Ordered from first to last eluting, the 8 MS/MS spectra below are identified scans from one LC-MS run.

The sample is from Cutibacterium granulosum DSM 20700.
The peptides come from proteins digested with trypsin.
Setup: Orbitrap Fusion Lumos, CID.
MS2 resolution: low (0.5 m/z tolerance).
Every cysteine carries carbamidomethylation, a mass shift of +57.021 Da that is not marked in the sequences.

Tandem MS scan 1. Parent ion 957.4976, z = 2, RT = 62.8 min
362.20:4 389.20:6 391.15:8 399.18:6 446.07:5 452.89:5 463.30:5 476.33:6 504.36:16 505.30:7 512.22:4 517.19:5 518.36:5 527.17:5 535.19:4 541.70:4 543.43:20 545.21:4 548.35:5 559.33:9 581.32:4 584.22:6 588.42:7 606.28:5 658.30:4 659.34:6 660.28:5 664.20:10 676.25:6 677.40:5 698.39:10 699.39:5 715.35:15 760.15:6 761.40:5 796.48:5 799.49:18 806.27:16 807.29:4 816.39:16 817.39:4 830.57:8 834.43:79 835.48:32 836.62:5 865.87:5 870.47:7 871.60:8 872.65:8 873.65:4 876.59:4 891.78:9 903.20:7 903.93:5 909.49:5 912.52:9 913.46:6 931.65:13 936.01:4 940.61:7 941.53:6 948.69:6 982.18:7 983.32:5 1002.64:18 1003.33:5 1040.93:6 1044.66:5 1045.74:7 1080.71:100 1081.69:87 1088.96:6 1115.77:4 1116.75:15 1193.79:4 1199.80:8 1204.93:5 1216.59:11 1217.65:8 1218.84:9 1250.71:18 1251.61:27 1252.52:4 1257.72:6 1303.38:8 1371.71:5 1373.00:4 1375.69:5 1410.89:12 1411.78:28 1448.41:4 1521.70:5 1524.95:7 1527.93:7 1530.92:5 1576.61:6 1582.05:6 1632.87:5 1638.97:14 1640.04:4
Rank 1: FKDICGLPLATYFSGPK
Confidence: very strong, 99%
Molecular formula: C90H136N20O24S; Calculated monoisotopic mass: 1912.9757 Da; Stretches of unproven order: F1-K2, Y12-K17
Fragment assignments: {"y6": 698.39, "y7": 799.49, "y8": 870.47, "y10": 1080.71, "y11": 1193.79, "y12": 1250.71, "y13": 1410.89, "y15": 1638.97, "b3": 391.15, "b4": 504.36, "b5": 664.20, "b7": 834.43, "b8": 931.65, "b9": 1044.66, "b10": 1115.77, "b11": 1216.59, "y5-NH3": 518.36, "b7-H2O": 816.39, "b11-NH3": 1199.80, "a4": 476.33, "b4 M+1": 505.30, "y6 M+1": 699.39, "b7 M+1": 835.48, "y10 M+1": 1081.69, "b11 M+1": 1217.65, "y15 M+1": 1640.04}

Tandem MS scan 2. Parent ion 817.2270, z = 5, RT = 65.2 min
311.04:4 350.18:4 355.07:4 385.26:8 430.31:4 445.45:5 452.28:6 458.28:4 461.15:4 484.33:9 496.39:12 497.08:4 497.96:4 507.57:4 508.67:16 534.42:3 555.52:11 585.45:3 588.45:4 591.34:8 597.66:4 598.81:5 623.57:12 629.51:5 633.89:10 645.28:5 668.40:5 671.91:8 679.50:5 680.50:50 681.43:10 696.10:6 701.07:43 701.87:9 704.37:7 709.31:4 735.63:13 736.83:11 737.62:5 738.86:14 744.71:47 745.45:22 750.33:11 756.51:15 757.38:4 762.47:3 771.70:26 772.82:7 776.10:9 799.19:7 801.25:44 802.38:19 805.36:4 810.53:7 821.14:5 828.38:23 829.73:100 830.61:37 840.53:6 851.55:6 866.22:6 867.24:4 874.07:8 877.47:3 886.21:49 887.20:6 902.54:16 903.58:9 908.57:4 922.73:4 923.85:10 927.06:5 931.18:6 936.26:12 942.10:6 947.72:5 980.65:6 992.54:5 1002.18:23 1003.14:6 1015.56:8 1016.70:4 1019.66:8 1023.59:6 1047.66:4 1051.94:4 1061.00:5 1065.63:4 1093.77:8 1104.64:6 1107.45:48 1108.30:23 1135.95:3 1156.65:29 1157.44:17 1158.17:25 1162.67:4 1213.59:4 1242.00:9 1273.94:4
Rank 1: VLHGAGVDTCAIVPAHCEDPLVIGLQNDDIPHLAVPIR
Confidence: very strong, 99%
Molecular formula: C179H289N51O54S2; Calculated monoisotopic mass: 4081.0877 Da; Protein match: 1-phosphofructokinase (L860_08820, A0A9X5R0Q5); Stretches of unproven order: V1-H3, G4-C17, E18-D19, P36-R38
Fragment assignments: {"y3": 385.26, "y4": 484.33, "y5": 555.52, "y6": 668.40, "y7": 805.36, "y8": 902.54, "y9": 1015.56, "y9^2+": 508.67, "y11^2+": 623.57, "y12^2+": 680.50, "y13^2+": 744.71, "y14^2+": 801.25, "y15^2+": 829.73, "y16^2+": 886.21, "y21^2+": 1162.67, "b3": 350.18, "b19^2+": 1002.18, "b20^3+": 701.07, "b21^2+": 1107.45, "b22^2+": 1156.65, "b22^3+": 771.70, "b24^2+": 1242.00, "b24^3+": 828.38, "y8 M+1": 903.58, "y9 M+1": 1016.70}

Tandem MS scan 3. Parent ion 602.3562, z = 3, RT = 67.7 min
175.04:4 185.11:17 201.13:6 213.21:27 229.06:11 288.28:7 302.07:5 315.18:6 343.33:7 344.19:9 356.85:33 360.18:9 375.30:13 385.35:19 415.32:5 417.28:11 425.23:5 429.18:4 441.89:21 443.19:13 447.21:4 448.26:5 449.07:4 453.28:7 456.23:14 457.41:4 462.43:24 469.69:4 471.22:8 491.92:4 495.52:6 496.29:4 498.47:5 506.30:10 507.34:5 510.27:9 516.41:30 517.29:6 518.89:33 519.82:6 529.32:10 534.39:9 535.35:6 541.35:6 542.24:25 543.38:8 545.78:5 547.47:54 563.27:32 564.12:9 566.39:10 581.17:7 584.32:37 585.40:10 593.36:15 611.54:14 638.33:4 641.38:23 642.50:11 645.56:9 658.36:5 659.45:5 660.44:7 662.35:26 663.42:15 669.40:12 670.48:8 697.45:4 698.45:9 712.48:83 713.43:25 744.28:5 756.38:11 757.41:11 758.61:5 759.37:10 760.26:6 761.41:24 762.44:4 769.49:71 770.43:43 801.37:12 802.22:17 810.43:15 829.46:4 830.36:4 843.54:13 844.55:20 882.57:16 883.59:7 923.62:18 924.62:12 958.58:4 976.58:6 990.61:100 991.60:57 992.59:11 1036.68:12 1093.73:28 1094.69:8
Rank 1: KAGDVIPEILGPVVELR
Confidence: very strong, 99%
Molecular formula: C82H141N21O24; Calculated monoisotopic mass: 1804.0458 Da; Protein match: DNA ligase (ligA, U1GF43); Stretches of unproven order: K1-V5, P12-V13, L16-R17
Fragment assignments: {"y2": 288.28, "y3": 417.28, "y4": 516.41, "y6": 712.48, "y6^2+": 356.85, "y7": 769.49, "y7^2+": 385.35, "y8": 882.57, "y8^2+": 441.89, "y10^2+": 563.27, "y11^2+": 611.54, "b5": 471.22, "b6": 584.32, "b8": 810.43, "b9": 923.62, "b9^2+": 462.43, "b10": 1036.68, "b10^2+": 518.89, "b11": 1093.73, "b11^2+": 547.47, "b13^2+": 645.56, "b15^2+": 759.37, "b6-H2O": 566.39, "y4 M+1": 517.29, "b6 M+1": 585.40, "y6 M+1": 713.43, "y7 M+1": 770.43, "y8 M+1": 883.59, "b9 M+1": 924.62, "b11 M+1": 1094.69}

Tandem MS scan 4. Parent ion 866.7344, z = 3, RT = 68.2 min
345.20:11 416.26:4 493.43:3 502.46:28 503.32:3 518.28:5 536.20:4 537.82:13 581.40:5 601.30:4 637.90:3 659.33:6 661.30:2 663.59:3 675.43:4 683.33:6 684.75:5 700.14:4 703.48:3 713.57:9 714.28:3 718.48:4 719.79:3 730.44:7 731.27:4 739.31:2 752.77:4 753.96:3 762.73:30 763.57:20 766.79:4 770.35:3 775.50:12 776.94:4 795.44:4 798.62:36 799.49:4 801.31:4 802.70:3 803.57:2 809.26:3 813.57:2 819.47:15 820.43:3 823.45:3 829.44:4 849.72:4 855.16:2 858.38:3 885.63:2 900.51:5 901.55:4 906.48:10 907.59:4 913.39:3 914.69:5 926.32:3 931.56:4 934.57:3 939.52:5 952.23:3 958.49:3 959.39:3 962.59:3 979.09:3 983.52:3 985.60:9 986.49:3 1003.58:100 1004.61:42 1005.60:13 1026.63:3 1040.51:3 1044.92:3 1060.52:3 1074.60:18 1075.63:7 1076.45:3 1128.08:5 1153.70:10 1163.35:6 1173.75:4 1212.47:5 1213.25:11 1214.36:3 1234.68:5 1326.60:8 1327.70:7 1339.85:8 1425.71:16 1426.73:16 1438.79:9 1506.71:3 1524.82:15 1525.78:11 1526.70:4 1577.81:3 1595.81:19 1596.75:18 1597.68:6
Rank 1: SYVDAFSDYDYVVAPSGSCVAAVR
Confidence: very strong, 99%
Molecular formula: C115H168N28O39S; Calculated monoisotopic mass: 2597.1744 Da; Stretches of unproven order: S1-F6, D8-D10, G17-S18, C19-V20, A22-R24
Fragment assignments: {"y3": 345.20, "y4": 416.26, "y6": 675.43, "y8": 819.47, "y9": 906.48, "y10": 1003.58, "y10^2+": 502.46, "y11": 1074.60, "y11^2+": 537.82, "y12": 1173.75, "y14^2+": 718.48, "y18^2+": 958.49, "b6": 683.33, "b7": 770.35, "b11": 1326.60, "b12": 1425.71, "b12^2+": 713.57, "b13": 1524.82, "b13^2+": 762.73, "b14": 1595.81, "b14^2+": 798.62, "y10-H2O": 985.60, "b5-H2O": 518.28, "b13-H2O": 1506.71, "y8 M+1": 820.43, "y9 M+1": 907.59, "y10-H2O M+1": 986.49, "y10 M+1": 1004.61, "y11 M+1": 1075.63, "b11 M+1": 1327.70, "b12 M+1": 1426.73, "b13 M+1": 1525.78, "b14 M+1": 1596.75}

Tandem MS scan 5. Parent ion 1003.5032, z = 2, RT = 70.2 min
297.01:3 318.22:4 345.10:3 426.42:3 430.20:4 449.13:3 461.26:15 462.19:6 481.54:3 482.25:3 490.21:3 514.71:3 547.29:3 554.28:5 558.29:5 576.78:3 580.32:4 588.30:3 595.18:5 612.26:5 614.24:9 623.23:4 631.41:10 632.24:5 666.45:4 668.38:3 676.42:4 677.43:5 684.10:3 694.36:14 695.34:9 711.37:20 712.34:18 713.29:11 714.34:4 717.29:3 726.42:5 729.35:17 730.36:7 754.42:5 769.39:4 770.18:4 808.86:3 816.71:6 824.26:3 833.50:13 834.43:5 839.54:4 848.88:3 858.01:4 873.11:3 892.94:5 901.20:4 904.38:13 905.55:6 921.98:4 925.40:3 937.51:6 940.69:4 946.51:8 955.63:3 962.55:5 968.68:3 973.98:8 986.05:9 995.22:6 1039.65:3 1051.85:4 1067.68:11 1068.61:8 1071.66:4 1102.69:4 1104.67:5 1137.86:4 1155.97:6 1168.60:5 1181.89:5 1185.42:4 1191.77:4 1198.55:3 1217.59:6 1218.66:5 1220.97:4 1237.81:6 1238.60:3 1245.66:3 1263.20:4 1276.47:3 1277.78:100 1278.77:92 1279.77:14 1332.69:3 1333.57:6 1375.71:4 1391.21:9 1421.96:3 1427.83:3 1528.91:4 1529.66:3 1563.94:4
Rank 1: VDNDATLPLYAAMAVSQAR
Confidence: strong, 90%
Molecular formula: C86H140N24O29S; Calculated monoisotopic mass: 2004.9939 Da; Stretches of unproven order: V1-L7, P8-L9, A12-M13, A14-V15, S16-R19
Fragment assignments: {"y4": 461.26, "y6": 631.41, "y8": 833.50, "y9": 904.38, "y10": 1067.68, "y12": 1277.78, "b7": 729.35, "b10": 1102.69, "b13": 1375.71, "y6-NH3": 614.24, "b7-H2O": 711.37, "a6": 588.30, "y4 M+1": 462.19, "y6 M+1": 632.24, "b7 M+1": 730.36, "y8 M+1": 834.43, "y9 M+1": 905.55, "y10 M+1": 1068.61, "y12 M+1": 1278.77}

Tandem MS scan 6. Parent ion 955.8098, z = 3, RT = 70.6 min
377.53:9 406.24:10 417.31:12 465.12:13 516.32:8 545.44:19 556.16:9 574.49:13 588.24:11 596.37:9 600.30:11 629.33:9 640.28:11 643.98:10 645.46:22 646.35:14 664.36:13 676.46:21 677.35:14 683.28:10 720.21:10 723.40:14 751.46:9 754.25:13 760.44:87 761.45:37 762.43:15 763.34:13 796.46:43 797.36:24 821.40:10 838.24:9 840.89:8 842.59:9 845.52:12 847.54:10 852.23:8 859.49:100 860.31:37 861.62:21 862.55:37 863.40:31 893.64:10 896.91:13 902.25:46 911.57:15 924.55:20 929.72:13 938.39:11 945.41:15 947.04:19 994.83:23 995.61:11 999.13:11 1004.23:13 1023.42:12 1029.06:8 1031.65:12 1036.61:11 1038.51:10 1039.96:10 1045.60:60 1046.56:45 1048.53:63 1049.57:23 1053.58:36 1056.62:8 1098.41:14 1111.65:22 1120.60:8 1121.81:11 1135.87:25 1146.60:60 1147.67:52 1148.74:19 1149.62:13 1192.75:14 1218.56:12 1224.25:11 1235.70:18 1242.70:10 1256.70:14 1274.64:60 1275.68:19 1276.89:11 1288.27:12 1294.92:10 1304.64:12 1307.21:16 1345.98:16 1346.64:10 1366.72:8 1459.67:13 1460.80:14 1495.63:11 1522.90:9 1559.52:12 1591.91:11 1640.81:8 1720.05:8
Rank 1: MTSYISLRPDLENAGATWVDEELVR
Confidence: very strong, 99%
Molecular formula: C125H197N33O42S; Calculated monoisotopic mass: 2864.4015 Da; Stretches of unproven order: M1-I5, L7-E12, N13-A14, G15-A16, E22-R25
Fragment assignments: {"y4": 516.32, "y5": 645.46, "y6": 760.44, "y7": 859.49, "y8": 1045.60, "y9": 1146.60, "y11": 1274.64, "y13": 1459.67, "y20^2+": 1135.87, "b5": 596.37, "b6": 683.28, "b14": 1591.91, "b18^2+": 1004.23, "b19^2+": 1053.58, "y11-H2O": 1256.70, "b17-H2O^2+": 902.25, "a8": 924.55, "b7 or b14^2+": 796.46, "y6 M+1": 761.45, "y7 M+1": 860.31, "y8 M+1": 1046.56, "y9 M+1": 1147.67, "y11 M+1": 1275.68, "y13 M+1": 1460.80}

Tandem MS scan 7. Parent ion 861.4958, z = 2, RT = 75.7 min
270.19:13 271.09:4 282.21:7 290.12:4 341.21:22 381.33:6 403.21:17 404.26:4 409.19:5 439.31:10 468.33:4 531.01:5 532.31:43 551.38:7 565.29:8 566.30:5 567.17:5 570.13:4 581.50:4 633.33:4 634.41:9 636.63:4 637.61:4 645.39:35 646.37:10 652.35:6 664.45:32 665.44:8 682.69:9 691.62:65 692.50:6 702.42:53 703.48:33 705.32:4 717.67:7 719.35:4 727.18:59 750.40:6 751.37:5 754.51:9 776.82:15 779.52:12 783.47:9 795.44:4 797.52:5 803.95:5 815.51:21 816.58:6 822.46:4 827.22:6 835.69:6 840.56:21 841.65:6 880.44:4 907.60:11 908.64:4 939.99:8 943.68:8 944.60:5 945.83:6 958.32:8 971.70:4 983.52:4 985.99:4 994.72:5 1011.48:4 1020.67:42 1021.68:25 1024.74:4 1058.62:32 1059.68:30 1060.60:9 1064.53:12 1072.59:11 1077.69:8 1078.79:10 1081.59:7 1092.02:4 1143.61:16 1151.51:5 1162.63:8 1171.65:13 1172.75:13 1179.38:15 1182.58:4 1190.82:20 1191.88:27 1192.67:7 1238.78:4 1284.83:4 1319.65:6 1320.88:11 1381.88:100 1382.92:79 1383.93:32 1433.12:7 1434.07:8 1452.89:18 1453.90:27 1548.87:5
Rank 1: AVVAPILDQLGLELDR
Confidence: very strong, 99%
Molecular formula: C77H132N20O24; Calculated monoisotopic mass: 1720.9723 Da; Protein match: Ribosome maturation factor RimP (rimP, U1GB16); Stretches of unproven order: A1-V2, D15-R16
Fragment assignments: {"y2": 290.12, "y3": 403.21, "y4": 532.31, "y5": 645.39, "y6": 702.42, "y7": 815.51, "y8": 943.68, "y9": 1058.62, "y10": 1171.65, "y11": 1284.83, "y12": 1381.88, "y12^2+": 691.62, "y13": 1452.89, "y13^2+": 727.18, "y14^2+": 776.82, "b3": 270.19, "b4": 341.21, "b6": 551.38, "b7": 664.45, "b8": 779.52, "b9": 907.60, "b10": 1020.67, "b11": 1077.69, "b12": 1190.82, "b13": 1319.65, "y7-H2O": 797.52, "b12-H2O": 1172.75, "y3 M+1": 404.26, "y5 M+1": 646.37, "b7 M+1": 665.44, "y7 M+1": 816.58, "b9 M+1": 908.64, "y8 M+1": 944.60, "b10 M+1": 1021.68, "y12 M+1": 1382.92}

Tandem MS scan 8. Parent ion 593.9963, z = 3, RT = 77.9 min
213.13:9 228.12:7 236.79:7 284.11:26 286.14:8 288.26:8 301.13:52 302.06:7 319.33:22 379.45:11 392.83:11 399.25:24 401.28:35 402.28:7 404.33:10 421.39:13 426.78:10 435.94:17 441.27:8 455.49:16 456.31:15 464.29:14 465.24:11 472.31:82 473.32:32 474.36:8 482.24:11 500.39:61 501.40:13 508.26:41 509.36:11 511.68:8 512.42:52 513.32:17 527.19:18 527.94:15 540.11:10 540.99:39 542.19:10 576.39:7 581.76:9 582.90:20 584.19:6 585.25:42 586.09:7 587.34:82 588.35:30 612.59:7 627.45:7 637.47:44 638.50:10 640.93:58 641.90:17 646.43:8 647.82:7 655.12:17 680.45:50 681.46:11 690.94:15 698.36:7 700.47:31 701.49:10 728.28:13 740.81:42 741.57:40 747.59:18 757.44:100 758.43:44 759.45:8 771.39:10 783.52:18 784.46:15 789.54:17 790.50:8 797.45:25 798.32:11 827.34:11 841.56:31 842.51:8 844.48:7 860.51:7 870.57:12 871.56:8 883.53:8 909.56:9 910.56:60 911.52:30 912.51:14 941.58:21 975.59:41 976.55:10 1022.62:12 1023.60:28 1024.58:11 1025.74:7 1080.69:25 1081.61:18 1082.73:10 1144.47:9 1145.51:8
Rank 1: GPVWEEVILGLDPTVR
Confidence: strong, 90%
Molecular formula: C82H130N20O24; Calculated monoisotopic mass: 1778.9567 Da; Stretches of unproven order: G1-E6, P13-R16
Fragment assignments: {"y4": 472.31, "y4^2+": 236.79, "y5": 587.34, "y6": 700.47, "y7": 757.44, "y7^2+": 379.45, "y8": 870.57, "y8^2+": 435.94, "b6": 698.36, "b7": 797.45, "b8": 910.56, "b9": 1023.60, "b9^2+": 512.42, "b10": 1080.69, "b10^2+": 540.99, "b12^2+": 655.12, "y4 M+1": 473.32, "y5 M+1": 588.35, "y6 M+1": 701.49, "y7 M+1": 758.43, "b7 M+1": 798.32, "y8 M+1": 871.56, "b8 M+1": 911.52, "b9 M+1": 1024.58, "b10 M+1": 1081.61}